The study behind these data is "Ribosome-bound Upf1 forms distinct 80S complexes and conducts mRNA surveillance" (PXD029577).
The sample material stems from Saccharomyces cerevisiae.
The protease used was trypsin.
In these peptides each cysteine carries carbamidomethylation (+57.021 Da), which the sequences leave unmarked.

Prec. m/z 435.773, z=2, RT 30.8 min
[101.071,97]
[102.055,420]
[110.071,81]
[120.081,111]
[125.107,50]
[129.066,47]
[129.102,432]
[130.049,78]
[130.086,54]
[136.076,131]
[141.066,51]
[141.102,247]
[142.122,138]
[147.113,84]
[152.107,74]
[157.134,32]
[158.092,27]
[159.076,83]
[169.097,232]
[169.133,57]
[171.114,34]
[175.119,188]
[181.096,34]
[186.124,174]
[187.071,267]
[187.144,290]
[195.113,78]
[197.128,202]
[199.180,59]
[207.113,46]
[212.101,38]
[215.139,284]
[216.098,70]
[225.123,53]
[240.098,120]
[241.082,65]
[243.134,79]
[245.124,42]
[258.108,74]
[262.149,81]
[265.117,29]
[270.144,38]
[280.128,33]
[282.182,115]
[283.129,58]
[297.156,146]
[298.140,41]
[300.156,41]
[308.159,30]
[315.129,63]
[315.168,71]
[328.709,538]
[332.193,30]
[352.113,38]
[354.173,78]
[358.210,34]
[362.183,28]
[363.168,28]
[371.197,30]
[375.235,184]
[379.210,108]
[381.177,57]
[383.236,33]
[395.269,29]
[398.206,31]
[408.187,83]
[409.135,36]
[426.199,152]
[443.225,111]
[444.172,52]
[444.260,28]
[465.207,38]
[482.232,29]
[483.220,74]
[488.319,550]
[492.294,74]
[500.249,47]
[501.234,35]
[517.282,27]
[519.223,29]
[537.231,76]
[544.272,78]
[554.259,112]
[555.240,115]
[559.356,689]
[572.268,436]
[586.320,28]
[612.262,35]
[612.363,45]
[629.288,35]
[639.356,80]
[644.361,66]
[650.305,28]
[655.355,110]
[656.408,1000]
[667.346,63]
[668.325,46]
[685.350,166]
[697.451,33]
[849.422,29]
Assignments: y1+ = 175.119, y2+ = 262.149, y3+ = 375.235, y4+ = 488.319, y5+ = 559.356, y6+ = 656.408, y6++ = 328.709, b2+ = 215.139, y1-NH3+ = 158.092, y2-NH3+ = 245.124, y3-NH3+ = 358.210, b2-H2O+ = 197.128, a2+ = 187.144, int(TPA) = 270.144, int(PAL) = 282.182
Suggested sequence: LTPALLSR (prob. 99%)
Explained intensity: 38% | Cleavages seen: 6 of 7 | Taxon: Saccharomyces cerevisiae